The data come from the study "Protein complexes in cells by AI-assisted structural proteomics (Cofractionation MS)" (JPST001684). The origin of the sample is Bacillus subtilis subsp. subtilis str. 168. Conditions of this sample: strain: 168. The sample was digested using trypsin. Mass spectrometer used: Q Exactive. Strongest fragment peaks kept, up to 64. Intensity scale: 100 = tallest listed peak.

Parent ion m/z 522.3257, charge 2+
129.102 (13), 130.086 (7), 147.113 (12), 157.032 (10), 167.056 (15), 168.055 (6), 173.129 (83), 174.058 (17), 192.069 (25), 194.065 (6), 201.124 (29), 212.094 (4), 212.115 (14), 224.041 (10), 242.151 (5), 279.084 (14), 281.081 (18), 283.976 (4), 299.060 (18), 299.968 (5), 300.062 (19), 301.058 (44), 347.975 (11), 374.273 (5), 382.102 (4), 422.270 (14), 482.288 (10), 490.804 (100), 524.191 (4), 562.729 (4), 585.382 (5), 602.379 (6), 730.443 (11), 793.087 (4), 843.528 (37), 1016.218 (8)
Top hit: TVIQEVVKK (confidence 99%)
Modified residues: none
Chemical formula: C47H86N12O14
Protein match: Electron transfer flavoprotein subunit alpha (etfA, P94551)
Taxon: Bacillus subtilis
Residues whose order the peaks leave open: T1-V2, E5-V6, V7-K8
Marked peaks: 173.129 [a2] | 843.528 [y7] | 201.124 [b2] | 422.270 [y7(2+)] | 129.102 [y1-H2O] | 147.113 [y1] | 730.443 [y6] | 130.086 [y1-NH3] | 602.379 [y5] | 374.273 [y3]